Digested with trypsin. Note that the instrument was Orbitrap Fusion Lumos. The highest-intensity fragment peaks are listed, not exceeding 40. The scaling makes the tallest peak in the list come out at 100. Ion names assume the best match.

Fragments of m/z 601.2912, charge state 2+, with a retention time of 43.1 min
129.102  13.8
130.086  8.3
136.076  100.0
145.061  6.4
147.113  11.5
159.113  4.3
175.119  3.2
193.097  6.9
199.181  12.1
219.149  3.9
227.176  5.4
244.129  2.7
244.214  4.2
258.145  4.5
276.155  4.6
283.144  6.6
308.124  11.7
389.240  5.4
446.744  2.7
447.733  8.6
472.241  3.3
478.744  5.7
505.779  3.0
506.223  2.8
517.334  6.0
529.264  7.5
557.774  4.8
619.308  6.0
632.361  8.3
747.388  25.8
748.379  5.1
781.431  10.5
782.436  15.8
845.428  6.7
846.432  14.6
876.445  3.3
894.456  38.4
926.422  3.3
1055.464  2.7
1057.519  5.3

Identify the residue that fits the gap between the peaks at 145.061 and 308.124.
They sit 163.063 apart, and that matches tyrosine (Y) (residue mass 163.063).

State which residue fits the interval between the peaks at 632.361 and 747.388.
Taking the difference yields 115.027, in agreement with aspartate (D), residue mass 115.027.

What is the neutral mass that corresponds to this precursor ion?
Computed: 1200.568 Da. Method: (m/z − 1.00728) × 2.

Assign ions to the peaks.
{"147.113": "y1", "276.155": "y2", "389.240": "y3", "517.334": "y4", "632.361": "y5", "747.388": "y6", "894.456": "y7", "447.733": "y7 2+", "1057.519": "y8", "529.264": "y8 2+", "557.774": "y9 2+", "145.061": "b2", "308.124": "b3", "926.422": "b8", "1055.464": "b9", "129.102": "y1-H2O", "130.086": "y1-NH3", "258.145": "y2-H2O", "876.445": "y7-H2O", "244.129": "internal-DK", "472.241": "internal-DDKL", "506.223": "internal-FDDK", "136.076": "immonium Y"}

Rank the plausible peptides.
- SGYFDDKLEK 99%